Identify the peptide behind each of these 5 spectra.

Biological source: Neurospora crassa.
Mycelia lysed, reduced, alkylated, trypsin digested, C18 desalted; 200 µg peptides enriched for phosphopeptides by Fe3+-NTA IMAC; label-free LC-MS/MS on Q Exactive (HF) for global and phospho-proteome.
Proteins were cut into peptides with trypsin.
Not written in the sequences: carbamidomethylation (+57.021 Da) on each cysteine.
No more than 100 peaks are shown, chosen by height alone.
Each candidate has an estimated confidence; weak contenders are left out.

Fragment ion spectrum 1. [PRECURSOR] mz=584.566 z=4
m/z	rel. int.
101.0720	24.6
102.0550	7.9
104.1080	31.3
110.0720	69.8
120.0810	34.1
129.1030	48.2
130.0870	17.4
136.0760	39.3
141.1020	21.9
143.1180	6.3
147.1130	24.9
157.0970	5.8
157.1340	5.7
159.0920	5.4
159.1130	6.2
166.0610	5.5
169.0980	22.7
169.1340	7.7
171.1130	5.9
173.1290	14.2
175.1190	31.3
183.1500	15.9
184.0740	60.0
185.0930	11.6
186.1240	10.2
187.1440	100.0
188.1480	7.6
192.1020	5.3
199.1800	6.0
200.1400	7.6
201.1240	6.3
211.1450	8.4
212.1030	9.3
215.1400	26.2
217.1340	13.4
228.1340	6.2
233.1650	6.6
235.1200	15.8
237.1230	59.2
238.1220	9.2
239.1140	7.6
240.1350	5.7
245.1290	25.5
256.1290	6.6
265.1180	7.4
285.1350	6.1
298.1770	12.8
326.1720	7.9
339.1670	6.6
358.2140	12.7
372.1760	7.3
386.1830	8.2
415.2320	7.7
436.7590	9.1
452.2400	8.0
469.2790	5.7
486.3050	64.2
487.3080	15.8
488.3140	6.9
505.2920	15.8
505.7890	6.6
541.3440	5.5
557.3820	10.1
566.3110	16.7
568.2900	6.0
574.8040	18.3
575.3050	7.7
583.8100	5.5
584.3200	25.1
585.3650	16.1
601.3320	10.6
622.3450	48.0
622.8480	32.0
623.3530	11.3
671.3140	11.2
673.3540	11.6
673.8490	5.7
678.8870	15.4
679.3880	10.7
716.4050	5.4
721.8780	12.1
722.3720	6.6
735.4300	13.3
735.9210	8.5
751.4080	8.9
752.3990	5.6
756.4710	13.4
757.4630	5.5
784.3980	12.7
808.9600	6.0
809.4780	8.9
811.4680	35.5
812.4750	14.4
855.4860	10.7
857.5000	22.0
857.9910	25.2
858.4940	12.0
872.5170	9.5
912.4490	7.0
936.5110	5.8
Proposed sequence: TYPASTPFILPHHPSLRPFR at M+1 (prob. 99%)
PTMs: none
Formula: C111H164N30O26
Intensity explained: 33%
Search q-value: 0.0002
Observed mass: 2334.235 Da (M+1 peak)
Stretches of unproven order: T1-Y2, P3-T6, P11-H12, P14-F19
Fragment ions:
- 110.07: Imm-H
- 120.08: Imm-F
- 136.08: Imm-Y
- 175.12: y1
- 237.12: a2
- 256.13: internal-PAS
- 265.12: b2
- 298.18: internal-PSL
- 358.21: internal-PFI
- 372.18: internal-PHH
- 415.23: y10^3
- 436.76: y7^2
- 505.29: y8^2
- 505.79: y8^2 iso1
- 584.32: prec^4
- 622.35: y10^2
- 622.85: y10^2 iso1
- 623.35: y10^2 iso2
- 678.89: y11^2
- 679.39: y11^2 iso1
- 735.43: y12^2
- 808.96: y13^2
- 855.49: y7-17
- 857.50: y14^2
- 872.52: y7

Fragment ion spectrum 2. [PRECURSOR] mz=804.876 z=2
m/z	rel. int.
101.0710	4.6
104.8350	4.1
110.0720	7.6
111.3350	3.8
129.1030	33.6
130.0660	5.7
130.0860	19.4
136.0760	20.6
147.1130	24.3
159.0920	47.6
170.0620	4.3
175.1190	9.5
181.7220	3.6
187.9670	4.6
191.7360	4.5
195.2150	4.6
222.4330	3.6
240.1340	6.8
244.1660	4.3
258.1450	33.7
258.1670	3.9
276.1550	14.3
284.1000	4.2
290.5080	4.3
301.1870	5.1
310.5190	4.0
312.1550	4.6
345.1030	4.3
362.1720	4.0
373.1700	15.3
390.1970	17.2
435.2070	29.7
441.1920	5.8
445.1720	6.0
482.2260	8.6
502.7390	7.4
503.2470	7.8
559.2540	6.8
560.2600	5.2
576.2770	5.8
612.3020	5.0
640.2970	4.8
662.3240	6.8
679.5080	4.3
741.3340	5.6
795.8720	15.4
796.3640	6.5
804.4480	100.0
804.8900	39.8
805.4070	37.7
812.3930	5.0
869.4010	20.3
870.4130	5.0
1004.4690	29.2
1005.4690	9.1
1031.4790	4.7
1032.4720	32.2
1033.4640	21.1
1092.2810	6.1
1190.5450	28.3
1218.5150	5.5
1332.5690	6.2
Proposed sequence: RGMHSATAGYWNEK at M+1 (prob. 99%)
PTMs: none
Formula: C69H102N22O21S
Intensity explained: 53%
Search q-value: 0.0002
Observed mass: 1607.737 Da (M+1 peak)
Stretches of unproven order: R1-H4, S5-A6
Fragment ions:
- 110.07: Imm-H
- 129.10: y1-18
- 130.09: y1-17
- 136.08: Imm-Y
- 147.11: y1
- 159.09: Imm-W
- 258.15: y2-18
- 276.16: y2
- 362.17: b7-18^2
- 373.17: y3-17
- 390.20: y3
- 435.21: b9^2
- 482.23: b4
- 559.25: y4-17
- 560.26: y4-17 iso1
- 576.28: y4
- 612.30: a6
- 640.30: b6
- 741.33: b7
- 795.87: prec-17^2
- 796.36: y6
- 812.39: b8
- 869.40: b9
- 1004.47: a10
- 1005.47: a10 iso1
- 1032.47: b10
- 1332.57: b12

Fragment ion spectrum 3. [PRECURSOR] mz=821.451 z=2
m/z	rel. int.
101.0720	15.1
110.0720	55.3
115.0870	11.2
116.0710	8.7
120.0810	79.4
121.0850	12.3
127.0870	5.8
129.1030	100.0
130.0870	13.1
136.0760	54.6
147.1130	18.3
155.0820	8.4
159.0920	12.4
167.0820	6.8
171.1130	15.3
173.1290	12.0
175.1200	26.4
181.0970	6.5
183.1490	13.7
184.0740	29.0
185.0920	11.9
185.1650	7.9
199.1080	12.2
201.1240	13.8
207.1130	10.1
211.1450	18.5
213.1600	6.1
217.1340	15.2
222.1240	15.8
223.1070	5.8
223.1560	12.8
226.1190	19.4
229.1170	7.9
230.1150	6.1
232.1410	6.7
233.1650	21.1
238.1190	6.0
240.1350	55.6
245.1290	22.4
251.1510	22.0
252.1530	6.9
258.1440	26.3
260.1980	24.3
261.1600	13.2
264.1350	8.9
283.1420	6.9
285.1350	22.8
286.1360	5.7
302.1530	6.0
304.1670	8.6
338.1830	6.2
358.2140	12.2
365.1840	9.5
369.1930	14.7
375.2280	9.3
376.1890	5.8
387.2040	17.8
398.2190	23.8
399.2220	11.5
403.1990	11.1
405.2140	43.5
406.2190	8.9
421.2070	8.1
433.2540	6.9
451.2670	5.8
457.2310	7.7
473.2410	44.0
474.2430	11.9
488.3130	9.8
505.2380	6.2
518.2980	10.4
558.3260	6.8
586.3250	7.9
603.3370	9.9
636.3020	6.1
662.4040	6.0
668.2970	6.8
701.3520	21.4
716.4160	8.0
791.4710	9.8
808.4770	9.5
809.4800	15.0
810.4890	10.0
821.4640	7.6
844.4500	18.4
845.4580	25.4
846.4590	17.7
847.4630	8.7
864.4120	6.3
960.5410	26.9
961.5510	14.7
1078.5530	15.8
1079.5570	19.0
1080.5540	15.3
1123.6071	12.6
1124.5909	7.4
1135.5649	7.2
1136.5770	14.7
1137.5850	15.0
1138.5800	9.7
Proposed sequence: EKFIYPFLDIDLK at M+1 (prob. 99%)
PTMs: none
Formula: C81H121N15O21
Intensity explained: 45%
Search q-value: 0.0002
Observed mass: 1640.887 Da (M+1 peak)
Stretches of unproven order: E1-K2, P6-F7
Fragment ions:
- 120.08: Imm-F
- 121.09: Imm-F iso1
- 129.10: y1-18
- 130.09: y1-17
- 136.08: Imm-Y
- 147.11: y1
- 240.14: b2-18
- 258.14: b2
- 260.20: y2
- 358.21: internal-PFL
- 375.23: y3
- 376.19: internal-FLD
- 387.20: b3-18
- 405.21: b3
- 406.22: b3 iso1
- 457.23: internal-LDID
- 473.24: internal-PFLD
- 474.24: internal-PFLD iso1
- 488.31: y4
- 518.30: b4
- 586.33: internal-PFLDI
- 603.34: y5
- 701.35: internal-PFLDID
- 716.42: y6
- 960.54: y8
- 961.55: y8 iso1
- 1123.61: y9
- 1136.58: b9-17
- 1137.59: b9-17 iso1
- 1138.58: b9-17 iso2

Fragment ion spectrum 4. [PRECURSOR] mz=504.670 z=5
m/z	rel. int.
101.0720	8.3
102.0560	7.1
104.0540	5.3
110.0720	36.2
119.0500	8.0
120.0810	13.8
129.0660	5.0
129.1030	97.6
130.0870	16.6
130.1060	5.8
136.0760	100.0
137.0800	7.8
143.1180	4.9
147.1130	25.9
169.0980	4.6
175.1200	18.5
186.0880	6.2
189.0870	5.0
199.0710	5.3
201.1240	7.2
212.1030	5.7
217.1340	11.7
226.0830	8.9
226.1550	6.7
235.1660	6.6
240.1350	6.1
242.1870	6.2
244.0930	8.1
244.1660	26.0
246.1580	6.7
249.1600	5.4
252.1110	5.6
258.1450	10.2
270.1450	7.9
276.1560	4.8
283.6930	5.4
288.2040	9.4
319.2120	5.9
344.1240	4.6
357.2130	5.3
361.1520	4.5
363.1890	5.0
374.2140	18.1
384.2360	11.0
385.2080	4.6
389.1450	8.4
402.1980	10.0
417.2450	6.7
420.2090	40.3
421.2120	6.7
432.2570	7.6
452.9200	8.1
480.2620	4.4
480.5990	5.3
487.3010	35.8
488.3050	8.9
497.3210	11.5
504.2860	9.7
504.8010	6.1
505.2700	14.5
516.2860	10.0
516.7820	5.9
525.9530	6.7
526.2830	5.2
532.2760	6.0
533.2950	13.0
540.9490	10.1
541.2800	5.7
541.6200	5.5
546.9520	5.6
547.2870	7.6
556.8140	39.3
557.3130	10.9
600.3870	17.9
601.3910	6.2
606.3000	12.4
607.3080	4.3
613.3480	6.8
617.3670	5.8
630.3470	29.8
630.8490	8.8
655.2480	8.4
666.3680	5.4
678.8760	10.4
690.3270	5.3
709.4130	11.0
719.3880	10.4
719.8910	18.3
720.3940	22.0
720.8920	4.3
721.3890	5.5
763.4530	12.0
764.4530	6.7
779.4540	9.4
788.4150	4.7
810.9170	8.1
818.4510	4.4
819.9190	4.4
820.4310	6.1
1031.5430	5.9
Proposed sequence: IKDIKPFHYSHQGSLAYIGSEK at M+1 (prob. 90%)
PTMs: none
Formula: C116H176N30O33
Intensity explained: 39%
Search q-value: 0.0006
Observed mass: 2518.314 Da (M+1 peak)
Stretches of unproven order: I1-K2, I4-S14, L15-Y17
Fragment ions:
- 101.07: Imm-Q
- 102.06: Imm-E
- 110.07: Imm-H
- 120.08: Imm-F
- 129.10: y1-18
- 130.09: y1-17
- 130.11: y1-18 iso1
- 136.08: Imm-Y
- 137.08: Imm-Y iso1
- 147.11: y1
- 242.19: b2
- 258.15: y2-18
- 276.16: y2
- 357.21: b3
- 363.19: y3
- 402.20: y4-18
- 420.21: y4
- 421.21: internal-YIGS
- 533.30: y5
- 546.95: b14^3
- 547.29: b14^3 iso1
- 719.39: b19^3
- 810.92: b14-18^2
- 819.92: b14^2

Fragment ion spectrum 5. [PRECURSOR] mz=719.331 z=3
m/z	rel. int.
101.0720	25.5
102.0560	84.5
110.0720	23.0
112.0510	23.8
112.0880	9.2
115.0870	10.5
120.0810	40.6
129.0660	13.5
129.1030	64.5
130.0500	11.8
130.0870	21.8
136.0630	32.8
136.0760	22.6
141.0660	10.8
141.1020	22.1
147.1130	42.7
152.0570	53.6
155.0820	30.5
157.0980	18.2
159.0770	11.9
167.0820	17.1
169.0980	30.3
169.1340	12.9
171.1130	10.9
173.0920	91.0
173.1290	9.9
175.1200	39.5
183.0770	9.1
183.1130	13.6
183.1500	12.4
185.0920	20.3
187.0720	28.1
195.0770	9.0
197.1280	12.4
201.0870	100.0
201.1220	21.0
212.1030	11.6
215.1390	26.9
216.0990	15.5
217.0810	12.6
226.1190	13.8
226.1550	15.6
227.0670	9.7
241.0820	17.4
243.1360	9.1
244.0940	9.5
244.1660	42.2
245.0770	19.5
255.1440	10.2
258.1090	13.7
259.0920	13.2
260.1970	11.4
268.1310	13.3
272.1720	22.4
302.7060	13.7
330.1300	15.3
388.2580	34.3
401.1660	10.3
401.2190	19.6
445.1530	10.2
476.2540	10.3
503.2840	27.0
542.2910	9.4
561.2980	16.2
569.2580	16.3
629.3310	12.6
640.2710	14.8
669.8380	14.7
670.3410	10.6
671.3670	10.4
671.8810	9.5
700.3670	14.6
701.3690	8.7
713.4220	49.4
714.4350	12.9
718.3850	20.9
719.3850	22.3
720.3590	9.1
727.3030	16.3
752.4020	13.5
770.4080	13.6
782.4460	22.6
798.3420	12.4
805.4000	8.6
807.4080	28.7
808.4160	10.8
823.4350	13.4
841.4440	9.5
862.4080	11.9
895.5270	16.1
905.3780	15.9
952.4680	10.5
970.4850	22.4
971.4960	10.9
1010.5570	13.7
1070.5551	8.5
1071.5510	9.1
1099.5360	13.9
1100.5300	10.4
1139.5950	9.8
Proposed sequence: EIERLEAEEAGEASGSAT(+79.97)PK at M+2 (prob. 85%) / EIERLEAEEAGEASGS(+79.97)ATPK at M+2 (prob. 10%)
Positional isomers that this scan does not fully resolve.
PTMs: phosphorylation on T18
Formula: C85H141N24O39P
Intensity explained: 29%
Observed mass: 2154.971 Da (M+2 peak)
Stretches of unproven order: E1-I2, E3-E6, A10-E12, G15-T18
Fragment ions, assuming the first:
- 102.06: a1
- 112.09: Imm-R-17
- 129.10: y1-18
- 130.09: y1-17
- 147.11: y1
- 215.14: a2
- 216.10: internal-ASG
- 226.16: y2-18
- 243.14: b2
- 244.17: y2
- 258.11: internal-EAG
- 330.13: internal-EAE
- 401.17: internal-AEEA
- 542.29: y6-98
- 629.33: y7-98
- 640.27: y6
- 700.37: y8-98
- 701.37: y8-98 iso1
- 727.30: y7
- 752.40: b6-18
- 770.41: b6
- 798.34: y8
- 823.44: b7-18
- 841.44: b7
- 952.47: b8-18
- 970.49: b8
- 971.50: b8 iso1
- 1099.54: b9
- 1100.53: b9 iso1